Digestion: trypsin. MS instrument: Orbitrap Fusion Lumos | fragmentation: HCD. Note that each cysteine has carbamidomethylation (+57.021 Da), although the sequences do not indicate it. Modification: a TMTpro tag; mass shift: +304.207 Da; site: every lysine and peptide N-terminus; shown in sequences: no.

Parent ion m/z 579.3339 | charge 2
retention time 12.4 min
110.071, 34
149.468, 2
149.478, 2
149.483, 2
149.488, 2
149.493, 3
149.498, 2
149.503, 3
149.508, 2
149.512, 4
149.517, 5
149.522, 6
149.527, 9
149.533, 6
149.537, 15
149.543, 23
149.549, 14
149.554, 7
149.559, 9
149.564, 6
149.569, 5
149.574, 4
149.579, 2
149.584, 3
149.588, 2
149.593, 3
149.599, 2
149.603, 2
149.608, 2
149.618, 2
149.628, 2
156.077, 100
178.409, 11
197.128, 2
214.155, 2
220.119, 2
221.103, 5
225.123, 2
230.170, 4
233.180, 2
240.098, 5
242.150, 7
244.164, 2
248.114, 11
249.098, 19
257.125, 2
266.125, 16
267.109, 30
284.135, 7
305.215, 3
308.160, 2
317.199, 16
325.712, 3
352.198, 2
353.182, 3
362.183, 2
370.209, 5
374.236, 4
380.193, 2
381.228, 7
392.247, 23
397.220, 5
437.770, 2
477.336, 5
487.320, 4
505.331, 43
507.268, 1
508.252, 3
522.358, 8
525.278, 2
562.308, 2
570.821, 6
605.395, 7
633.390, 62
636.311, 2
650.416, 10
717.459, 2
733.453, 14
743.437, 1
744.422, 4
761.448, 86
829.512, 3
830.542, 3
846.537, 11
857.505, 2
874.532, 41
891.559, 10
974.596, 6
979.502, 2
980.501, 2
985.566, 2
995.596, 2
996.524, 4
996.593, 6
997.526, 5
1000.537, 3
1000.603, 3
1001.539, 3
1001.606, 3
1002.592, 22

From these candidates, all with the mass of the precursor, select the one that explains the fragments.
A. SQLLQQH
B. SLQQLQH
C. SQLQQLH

Option B.

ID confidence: secure
Fragment ions: 110.07 is imm H | 156.08 is y1 | 214.16 is int LQ-CO | 242.15 is int LQ | 257.13 is int QQ | 266.13 is y2-H2O | 267.11 is y2-NH3 | 284.14 is y2 | 305.22 is cleaved tag | 370.21 is int LQQ | 380.19 is y3-NH3 | 392.25 is b1 | 397.22 is y3 | 477.34 is a2 | 487.32 is b2-H2O | 505.33 is b2 | 507.27 is y4-H2O | 508.25 is y4-NH3 | 525.28 is y4 | 570.82 is precursor-NH3(2+) | 605.40 is a3 | 633.39 is b3 | 636.31 is y5-NH3 | 733.45 is a4 | 743.44 is b4-H2O | 744.42 is b4-NH3 | 761.45 is b4 | 846.54 is a5 | 857.51 is b5-NH3 | 874.53 is b5 | 974.60 is a6 | 985.57 is b6-NH3 | 1002.59 is b6